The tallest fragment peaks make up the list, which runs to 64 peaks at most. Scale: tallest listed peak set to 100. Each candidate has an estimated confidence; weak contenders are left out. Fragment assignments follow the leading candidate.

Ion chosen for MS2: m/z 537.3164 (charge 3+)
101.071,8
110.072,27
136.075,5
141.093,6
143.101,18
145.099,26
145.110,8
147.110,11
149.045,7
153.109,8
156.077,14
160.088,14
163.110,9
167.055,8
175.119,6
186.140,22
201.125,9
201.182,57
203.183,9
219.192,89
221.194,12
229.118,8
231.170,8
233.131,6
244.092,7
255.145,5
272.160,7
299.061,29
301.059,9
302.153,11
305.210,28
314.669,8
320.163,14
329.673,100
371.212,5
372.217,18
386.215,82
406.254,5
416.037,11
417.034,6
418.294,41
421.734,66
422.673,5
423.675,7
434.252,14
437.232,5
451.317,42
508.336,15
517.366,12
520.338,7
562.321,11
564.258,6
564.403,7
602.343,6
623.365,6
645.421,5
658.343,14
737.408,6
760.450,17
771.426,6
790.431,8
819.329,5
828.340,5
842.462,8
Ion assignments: 451.317 -> y1; 508.336 -> y2; 623.365 -> y3; 737.408 -> y4; 418.294 -> b1; 517.366 -> b2; 645.421 -> b3; 760.450 -> b4; 101.071 -> imm Q; 305.210 -> intact tag
Sequence: (+304.21)-LVQDLNDGK(+304.21)
Assignment confidence: 0.90
Not ruled out: none found
Theoretical neutral mass: 1608.9296 Da | Precursor mass error: -1.4 ppm | Observed mass: 1608.927 Da | Order not fixed by the main ion series: none

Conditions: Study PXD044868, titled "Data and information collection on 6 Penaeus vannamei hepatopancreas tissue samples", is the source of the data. The sample was sourced from Penaeus vannamei. Recorded for this sample: material: hepatopancreas; treatment: white spot syndrome virus infection; time: 12 h post infection. Protein cleavage by trypsin. Note that the instrument was Q Exactive HF.